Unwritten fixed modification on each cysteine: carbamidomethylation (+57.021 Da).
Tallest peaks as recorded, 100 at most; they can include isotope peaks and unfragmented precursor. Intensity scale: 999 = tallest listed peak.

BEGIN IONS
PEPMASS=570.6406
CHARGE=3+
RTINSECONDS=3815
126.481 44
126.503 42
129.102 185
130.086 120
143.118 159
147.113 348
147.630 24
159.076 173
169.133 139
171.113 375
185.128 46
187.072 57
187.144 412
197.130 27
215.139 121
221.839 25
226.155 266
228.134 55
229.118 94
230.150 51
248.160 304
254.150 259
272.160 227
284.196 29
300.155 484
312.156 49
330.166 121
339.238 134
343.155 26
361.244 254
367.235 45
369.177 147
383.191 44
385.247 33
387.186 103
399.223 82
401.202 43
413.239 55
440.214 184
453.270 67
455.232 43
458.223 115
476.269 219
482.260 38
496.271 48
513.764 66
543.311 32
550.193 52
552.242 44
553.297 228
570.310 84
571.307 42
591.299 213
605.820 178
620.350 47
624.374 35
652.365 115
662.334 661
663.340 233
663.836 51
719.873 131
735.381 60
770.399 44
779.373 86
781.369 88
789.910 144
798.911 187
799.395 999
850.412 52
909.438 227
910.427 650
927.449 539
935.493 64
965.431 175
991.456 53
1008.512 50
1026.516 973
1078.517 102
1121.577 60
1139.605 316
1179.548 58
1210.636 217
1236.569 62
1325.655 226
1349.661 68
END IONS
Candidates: {"IGTLDALVQHADDLTK": "very high"}
Modified residues: none
Elemental formula: C74H124N20O26
Calculated mass: 1708.8996 Da
Mass error: +0.2 ppm
Share of listed intensity explained: 82%
Backbone bonds with an ion: 15 of 15
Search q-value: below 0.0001
Protein's organism: Sordaria macrospora
Measured neutral mass: 1708.900 Da
Residues the ladder does not order: none
Annotation: 147.113 y1 +K, 248.160 y2 +T, 361.244 y3 +L, 476.269 y4 +D, 591.299 y5 +D, 662.334 y6 +A, 799.395 y7 +H, 927.449 y8 +Q, 1026.516 y9 +V, 513.764 y9^2, 1139.605 y10 +L, 1210.636 y11 +A, 605.820 y11^2, 1325.655 y12 +D, 719.873 y13^2 +L, 770.399 y14^2 +T, 798.911 y15^2 +G, 171.113 b2 +IG, 272.160 b3 +T, 385.247 b4 +L, 1349.661 b13, 129.102 y1-H2O, 130.086 y1-NH3, 230.150 y2-H2O, 781.369 y7-H2O, 909.438 y8-H2O, 910.427 y8-NH3, 455.232 y8-H2O^2, 1008.512 y9-H2O, 1121.577 y10-H2O, 789.910 y15-H2O^2, 254.150 b3-H2O, 367.235 b4-H2O, 482.260 b5-H2O, 553.297 b6-H2O, 143.118 a2, 159.076 int(GT), 185.128 int(AL), 187.072 int(DA), 187.144 int(TL-CO), 197.130 int(TL-H2O), 215.139 int(TL), 228.134 int(VQ), 229.118 int(LD), 284.196 int(ALV), 300.155 int(LDA), 312.156 int(TLD-H2O), 330.166 int(TLD), 387.186 int(GTLD), 399.223 int(DALV), 401.202 int(TLDA), 413.239 int(LDAL), 663.340 y6 13C

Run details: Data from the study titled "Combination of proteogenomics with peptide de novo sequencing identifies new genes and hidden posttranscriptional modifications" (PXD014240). Source organism: Sordaria macrospora. Recorded for this sample: strain: R19027 (wild type); genotype: wild type; genome: PRJNA391581; material: mycelium; time: 7 days; medium: BMM liquid medium; method: trypsin digestion, pH 8. Proteins were proteolysed with trypsin.